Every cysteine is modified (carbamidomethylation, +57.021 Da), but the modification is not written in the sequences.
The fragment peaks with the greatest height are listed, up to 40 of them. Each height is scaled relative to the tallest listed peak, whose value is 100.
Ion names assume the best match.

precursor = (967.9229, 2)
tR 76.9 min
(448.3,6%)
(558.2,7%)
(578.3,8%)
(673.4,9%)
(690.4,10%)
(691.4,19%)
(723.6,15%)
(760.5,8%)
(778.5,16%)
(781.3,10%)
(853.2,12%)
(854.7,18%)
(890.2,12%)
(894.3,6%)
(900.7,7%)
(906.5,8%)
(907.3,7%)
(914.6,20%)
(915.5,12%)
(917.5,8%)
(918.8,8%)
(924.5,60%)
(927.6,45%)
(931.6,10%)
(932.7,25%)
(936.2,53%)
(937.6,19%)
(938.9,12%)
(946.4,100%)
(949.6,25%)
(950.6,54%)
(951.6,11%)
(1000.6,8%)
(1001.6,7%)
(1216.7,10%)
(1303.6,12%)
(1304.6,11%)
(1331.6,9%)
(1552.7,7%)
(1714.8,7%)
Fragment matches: 448.3 y4, 690.4 y6 +NK, 853.2 y7 +Y, 1000.6 y8 +F, 1216.7 y10 +SE, 1303.6 y11 +S, 723.6 y13^2+ +AA, 781.3 y14^2+ +D, 854.7 y15^2+ +M[+15.9949], 890.2 y16^2+ +A, 558.2 y5-H2O, 673.4 y6-NH3, 917.5 b9-H2O, 1714.8 b15-NH3, 691.4 a7, 1331.6 a12, 1304.6 y11 iso1
Candidate peptides:
1. [+43.0058]-LAM[+15.9949]DAASSEFYNKEDGK (85%)
Modifications: carbamylation on the N-terminus and oxidation on M3
Formula: C81H123N21O32S
Calculated monoisotopic mass: 1933.8364 Da
Error: -2.6 ppm

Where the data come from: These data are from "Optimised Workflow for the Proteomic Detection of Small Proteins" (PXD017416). This sample is of Bacillus subtilis subsp. subtilis str. 168 origin. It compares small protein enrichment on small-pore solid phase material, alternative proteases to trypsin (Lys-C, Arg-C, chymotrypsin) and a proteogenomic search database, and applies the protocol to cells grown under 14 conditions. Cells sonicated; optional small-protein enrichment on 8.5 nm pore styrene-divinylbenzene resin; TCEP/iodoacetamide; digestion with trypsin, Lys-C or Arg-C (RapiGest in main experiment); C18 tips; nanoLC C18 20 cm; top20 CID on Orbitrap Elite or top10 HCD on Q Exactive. The sample: strain: 168 trp+; material: cells; extract: Lys-C digest; method: LTQ Orbitrap Elite, CID. enzyme=trypsin. Fragmented using CID. The fragment scans are low resolution (about ±0.5 m/z).